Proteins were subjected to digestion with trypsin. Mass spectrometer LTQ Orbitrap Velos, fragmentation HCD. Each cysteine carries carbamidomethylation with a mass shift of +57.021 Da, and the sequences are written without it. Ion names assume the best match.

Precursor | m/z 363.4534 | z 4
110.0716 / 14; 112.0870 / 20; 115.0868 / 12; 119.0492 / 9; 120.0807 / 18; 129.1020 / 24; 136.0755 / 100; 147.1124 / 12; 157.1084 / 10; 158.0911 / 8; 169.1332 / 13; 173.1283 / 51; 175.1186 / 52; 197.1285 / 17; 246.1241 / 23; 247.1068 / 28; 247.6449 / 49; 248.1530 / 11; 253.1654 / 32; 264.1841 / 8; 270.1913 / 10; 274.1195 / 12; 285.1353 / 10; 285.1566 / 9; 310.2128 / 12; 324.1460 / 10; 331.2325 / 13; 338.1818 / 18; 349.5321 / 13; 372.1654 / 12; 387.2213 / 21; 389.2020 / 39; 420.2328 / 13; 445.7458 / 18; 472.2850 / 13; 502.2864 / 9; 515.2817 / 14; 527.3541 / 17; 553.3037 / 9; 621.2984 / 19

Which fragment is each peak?
175.1186 = y1 | 338.1818 = y2 | 621.2984 = y5 | 389.2020 = y6^2 | 445.7458 = y7^2 | 502.2864 = y8^2 | 157.1084 = y1-H2O | 158.0911 = y1-NH3 | 420.2328 = a3 | 112.0870 = imm(R-NH3) | 136.0755 = imm(Y)

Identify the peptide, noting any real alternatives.
RQYLLRPGEYR, 99%

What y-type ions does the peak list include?
y1, y2, y5, y6, y7 and y8.